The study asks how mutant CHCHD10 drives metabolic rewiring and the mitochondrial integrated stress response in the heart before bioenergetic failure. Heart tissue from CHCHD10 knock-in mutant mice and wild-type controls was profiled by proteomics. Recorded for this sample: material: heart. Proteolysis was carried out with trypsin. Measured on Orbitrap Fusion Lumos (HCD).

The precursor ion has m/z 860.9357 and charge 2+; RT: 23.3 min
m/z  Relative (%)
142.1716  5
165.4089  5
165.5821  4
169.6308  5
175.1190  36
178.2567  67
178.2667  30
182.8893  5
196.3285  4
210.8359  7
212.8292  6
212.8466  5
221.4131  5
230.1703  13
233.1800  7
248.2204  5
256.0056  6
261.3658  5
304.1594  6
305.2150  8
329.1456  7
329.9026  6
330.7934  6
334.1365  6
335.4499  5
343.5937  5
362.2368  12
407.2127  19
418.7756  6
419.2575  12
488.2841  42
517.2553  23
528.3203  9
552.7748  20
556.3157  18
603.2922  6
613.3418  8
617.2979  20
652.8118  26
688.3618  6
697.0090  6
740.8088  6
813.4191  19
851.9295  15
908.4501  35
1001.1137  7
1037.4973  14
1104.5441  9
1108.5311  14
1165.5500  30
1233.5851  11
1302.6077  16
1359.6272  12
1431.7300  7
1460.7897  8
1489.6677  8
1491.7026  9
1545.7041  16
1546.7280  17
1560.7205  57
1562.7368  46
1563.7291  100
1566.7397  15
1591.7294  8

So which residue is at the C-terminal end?
Arginine, symbol R.

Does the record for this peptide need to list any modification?
Yes. The peptide carries the following: a TMTpro tag on the N-terminus.

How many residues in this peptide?
Peptide length = 14 residues.

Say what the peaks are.
175.1190 (y1), 304.1594 (y2), 488.2841 (y4), 688.3618 (y6), 908.4501 (y8), 1037.4973 (y9), 1108.5311 (y10), 1165.5500 (y11), 1302.6077 (y12), 1359.6272 (y13), 362.2368 (b1), 419.2575 (b2), 556.3157 (b3), 613.3418 (b4), 813.4191 (b6), 517.2553 (b8^2+), 1104.5441 (b9), 552.7748 (b9^2+), 1233.5851 (b10), 617.2979 (b10^2+), 652.8118 (b11^2+), 528.3203 (a3), 851.9295 (precursor-H2O^2+), 329.1456 (int. GAEA), 305.2150 (whole tag)

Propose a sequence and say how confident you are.
1) [TMTpro]-GGHGAEYGAEALER - 99%

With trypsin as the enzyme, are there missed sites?
None were missed.

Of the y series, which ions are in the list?
y1, y2, y4, y6, y8, y9, y10, y11, y12 and y13.